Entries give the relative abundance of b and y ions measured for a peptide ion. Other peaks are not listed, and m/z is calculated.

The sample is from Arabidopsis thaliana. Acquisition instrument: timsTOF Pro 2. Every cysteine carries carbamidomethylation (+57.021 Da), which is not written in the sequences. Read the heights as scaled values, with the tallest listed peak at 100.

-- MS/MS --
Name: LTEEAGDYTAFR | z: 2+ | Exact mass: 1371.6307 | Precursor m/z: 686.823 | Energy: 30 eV
215.139|70.5 <b2>
322.187|45.3 <y2>
393.224|62.3 <y3>
473.224|100.0 <b4>
494.272|37.7 <y4>
544.261|67.9 <b5>
601.283|63.5 <b6>
657.336|40.3 <y5>
716.310|54.1 <b7>
772.362|24.5 <y6>
829.384|74.9 <y7>
900.421|87.4 <y8>
1029.464|55.3 <y9>
1158.506|49.7 <y10>
1259.554|18.2 <y11>

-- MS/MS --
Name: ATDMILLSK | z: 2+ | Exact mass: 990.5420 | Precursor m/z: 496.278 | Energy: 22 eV
419.159|100.0 <b4>
532.244|70.8 <b5>
573.397|57.1 <y5>
645.328|67.5 <b6>
704.438|75.3 <y6>
819.464|87.6 <y7>
920.512|60.4 <y8>

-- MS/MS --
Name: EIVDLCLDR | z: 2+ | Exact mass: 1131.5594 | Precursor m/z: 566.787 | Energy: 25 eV
403.230|57.1 <y3>
457.229|56.7 <b4>
563.261|68.7 <y4>
676.345|30.4 <y5>
791.372|100.0 <y6>
890.440|39.6 <y7>

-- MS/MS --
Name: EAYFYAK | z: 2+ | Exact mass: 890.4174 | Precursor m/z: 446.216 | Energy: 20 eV
364.150|23.0 <b3>
381.213|15.9 <y3>
528.282|100.0 <y4>
691.345|33.5 <y5>
762.382|28.1 <y6>

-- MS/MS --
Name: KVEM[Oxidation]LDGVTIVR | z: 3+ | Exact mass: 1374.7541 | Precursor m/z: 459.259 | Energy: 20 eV
387.271|63.0 <y3>
488.319|100.0 <y4>
504.249|84.8 <b4>
644.409|96.4 <y6>
789.381|95.7 <b7>

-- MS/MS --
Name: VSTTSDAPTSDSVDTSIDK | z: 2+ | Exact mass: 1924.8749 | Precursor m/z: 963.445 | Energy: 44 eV
375.224|67.9 <y3>
462.256|63.6 <y4>
476.235|83.9 <b5>
563.304|36.4 <y5>
591.262|61.7 <b6>
662.299|100.0 <b7>
678.330|67.3 <y6>
759.352|40.7 <b8>
777.399|42.6 <y7>
864.431|50.6 <y8>
979.458|59.9 <y9>
1167.538|36.4 <y11>
1248.559|8.0 <b13>
1264.590|45.1 <y12>
1335.627|35.2 <y13>
1450.654|25.3 <y14>

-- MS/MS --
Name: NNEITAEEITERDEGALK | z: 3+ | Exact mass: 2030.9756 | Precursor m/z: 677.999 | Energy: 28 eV
260.197|15.7 <y2>
358.136|65.4 <b3>
517.298|49.2 <y5>
572.267|63.8 <b5>
630.825|89.7 <y11^2>
695.346|60.0 <y12^2>
700.836|49.7 <b12^2>
730.865|42.2 <y13^2>
781.389|71.3 <y14^2>
788.426|11.4 <y7>
837.931|65.4 <y15^2>
902.452|69.7 <y16^2>
959.474|100.0 <y17^2>
1131.600|24.3 <y10>

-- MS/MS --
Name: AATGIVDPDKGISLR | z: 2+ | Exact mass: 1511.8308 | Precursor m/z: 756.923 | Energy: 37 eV
301.151|100.0 <b4>
414.235|42.4 <b5>
488.319|77.6 <y4>
545.341|29.1 <y5>
673.436|47.3 <y6>
885.515|67.9 <y8>
1000.542|24.2 <y9>
1099.611|55.2 <y10>
1269.716|31.5 <y12>

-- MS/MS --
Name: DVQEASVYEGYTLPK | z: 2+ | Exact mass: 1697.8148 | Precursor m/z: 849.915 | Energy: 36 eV
343.161|97.9 <b3>
357.250|61.8 <y3>
458.297|73.6 <y4>
472.204|59.0 <b4>
543.241|97.2 <b5>
630.273|43.8 <b6>
678.382|41.7 <y6>
729.341|57.6 <b7>
807.425|100.0 <y7>
892.405|66.0 <b8>
970.488|77.1 <y8>
1021.447|68.1 <b9>
1069.556|68.1 <y9>
1156.589|33.3 <y10>
1227.626|52.8 <y11>
1356.668|59.0 <y12>
1455.664|64.6 <b13>

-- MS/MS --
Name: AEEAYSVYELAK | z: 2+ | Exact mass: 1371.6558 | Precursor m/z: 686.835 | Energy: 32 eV
401.167|100.0 <b4>
623.340|55.3 <y5>
722.408|98.1 <y6>
809.440|13.2 <y7>
972.504|67.9 <y8>
1043.541|35.2 <y9>
1172.583|17.6 <y10>